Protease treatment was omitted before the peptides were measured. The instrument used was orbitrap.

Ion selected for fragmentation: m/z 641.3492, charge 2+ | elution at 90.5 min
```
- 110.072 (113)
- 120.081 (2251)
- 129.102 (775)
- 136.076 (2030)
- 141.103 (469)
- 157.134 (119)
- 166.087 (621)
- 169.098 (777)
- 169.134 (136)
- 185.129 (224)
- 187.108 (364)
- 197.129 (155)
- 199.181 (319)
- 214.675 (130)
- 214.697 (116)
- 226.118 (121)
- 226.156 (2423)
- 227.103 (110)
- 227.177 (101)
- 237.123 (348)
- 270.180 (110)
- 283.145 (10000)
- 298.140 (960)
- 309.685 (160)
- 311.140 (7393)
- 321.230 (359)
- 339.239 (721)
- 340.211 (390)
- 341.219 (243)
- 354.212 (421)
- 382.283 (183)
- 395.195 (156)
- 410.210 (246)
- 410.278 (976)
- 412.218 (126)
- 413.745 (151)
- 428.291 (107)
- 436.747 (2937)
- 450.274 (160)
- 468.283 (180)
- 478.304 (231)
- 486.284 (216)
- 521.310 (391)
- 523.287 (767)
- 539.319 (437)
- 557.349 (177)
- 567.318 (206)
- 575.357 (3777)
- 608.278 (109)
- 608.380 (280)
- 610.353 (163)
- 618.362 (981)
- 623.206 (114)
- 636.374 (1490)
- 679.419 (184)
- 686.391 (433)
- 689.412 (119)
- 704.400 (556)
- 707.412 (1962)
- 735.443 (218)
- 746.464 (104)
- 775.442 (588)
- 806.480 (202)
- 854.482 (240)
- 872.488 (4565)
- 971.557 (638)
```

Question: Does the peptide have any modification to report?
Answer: Nope.

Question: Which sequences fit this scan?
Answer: {"FYVPAEPKLAF": "99%"}

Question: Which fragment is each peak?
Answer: 283.15 [a2] | 311.14 [b2] | 872.49 [y8] | 575.36 [y5] | 436.75 [y8(2+)] | 226.16 [int PK] | 120.08 [immonium F] | 136.08 [immonium Y] | 636.37 [int PAEPKL] | 410.28 [int PKLA] | 298.14 [int PAE] | 169.10 [int PA] | 523.29 [b9(2+)] | 339.24 [int PKL] | 971.56 [y9] | 166.09 [y1] | 775.44 [y7] | 704.40 [y6] | 141.10 [int PA-CO] | 686.39 [y6-H2O] | 237.12 [y2] | 410.21 [b3] | 854.48 [y8-H2O] | 478.30 [y4] | 185.13 [int LA] | 486.28 [y9(2+)] | 468.28 [int EPKL] | 395.20 [int PAEP] | 197.13 [int VP] | 169.13 [int VP-CO] | 157.13 [int LA-CO] | 227.10 [int EP]

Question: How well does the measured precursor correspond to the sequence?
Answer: Expected m/z 641.3475; deviation +2.6 ppm.

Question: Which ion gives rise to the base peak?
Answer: The ion at m/z 283.145 is a2, corresponding to the first 2 residues (FY), charge 1+, minus CO.

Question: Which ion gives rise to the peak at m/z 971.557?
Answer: m/z: 971.557 | Ion: y9 | Description: the last 9 residues (VPAEPKLAF), charge 1+

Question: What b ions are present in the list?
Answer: b2, b3 and b9.